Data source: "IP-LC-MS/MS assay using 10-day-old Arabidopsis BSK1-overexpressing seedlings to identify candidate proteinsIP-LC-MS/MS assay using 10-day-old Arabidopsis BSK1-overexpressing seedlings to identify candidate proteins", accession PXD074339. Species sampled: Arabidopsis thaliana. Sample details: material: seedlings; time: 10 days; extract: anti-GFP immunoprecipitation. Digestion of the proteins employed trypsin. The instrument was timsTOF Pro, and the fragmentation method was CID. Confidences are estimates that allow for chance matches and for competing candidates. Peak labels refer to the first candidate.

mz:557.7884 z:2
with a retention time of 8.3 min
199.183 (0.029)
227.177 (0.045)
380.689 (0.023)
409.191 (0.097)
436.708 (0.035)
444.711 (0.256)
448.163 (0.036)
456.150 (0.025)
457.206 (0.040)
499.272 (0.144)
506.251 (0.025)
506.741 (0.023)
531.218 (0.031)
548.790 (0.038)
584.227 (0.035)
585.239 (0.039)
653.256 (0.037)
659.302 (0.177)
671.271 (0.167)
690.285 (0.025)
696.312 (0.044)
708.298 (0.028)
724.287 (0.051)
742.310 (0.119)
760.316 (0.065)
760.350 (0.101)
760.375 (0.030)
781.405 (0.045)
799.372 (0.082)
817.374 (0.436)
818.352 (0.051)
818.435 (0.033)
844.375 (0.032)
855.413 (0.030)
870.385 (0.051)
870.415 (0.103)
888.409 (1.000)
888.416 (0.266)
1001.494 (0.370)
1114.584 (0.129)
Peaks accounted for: 499.27 [y4], 659.30 [y5 +C[+57.0215]], 760.35 [y6 +T], 817.37 [y7 +G], 409.19 [y7²⁺], 888.41 [y8 +A], 444.71 [y8²⁺], 1001.49 [y9 +L], 227.18 [b2 +IL], 799.37 [y7-H2O], 199.18 [a2], 548.79 [parent-H2O²⁺], 1114.58 [parent]
Top candidate: ILAGTC[+57.0215]H[+57.0215]SAK, probability 70%
Measured neutral mass: 1113.562 Da